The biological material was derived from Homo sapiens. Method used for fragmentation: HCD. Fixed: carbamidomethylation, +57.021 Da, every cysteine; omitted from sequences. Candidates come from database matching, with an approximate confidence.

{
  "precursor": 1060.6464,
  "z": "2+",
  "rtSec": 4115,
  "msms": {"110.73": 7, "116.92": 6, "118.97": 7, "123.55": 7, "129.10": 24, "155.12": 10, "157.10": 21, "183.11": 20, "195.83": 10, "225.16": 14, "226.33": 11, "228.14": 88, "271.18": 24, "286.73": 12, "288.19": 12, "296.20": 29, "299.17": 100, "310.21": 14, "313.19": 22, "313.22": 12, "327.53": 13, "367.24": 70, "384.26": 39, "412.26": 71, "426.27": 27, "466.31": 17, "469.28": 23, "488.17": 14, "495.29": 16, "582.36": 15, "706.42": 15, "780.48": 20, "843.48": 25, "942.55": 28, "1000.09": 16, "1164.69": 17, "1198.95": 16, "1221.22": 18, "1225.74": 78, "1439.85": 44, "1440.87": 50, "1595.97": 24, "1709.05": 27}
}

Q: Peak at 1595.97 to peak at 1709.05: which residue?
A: It works out to 113.08, which fits leucine or isoleucine (L/I) (residue mass 113.08).

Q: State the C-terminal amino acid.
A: It is lysine (K).

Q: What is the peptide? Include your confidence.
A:
1. GVAAILGVTIGLLVHFLAVEK: high, 99%

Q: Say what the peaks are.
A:
129.10 a_2
157.10 b_2
228.14 b_3
271.18 a_4
299.17 b_4
384.26 a_5
412.26 b_5
582.36 b_7
706.42 y_6
843.48 y_7
942.55 y_8
1225.74 y_11
1595.97 y_15
1709.05 y_16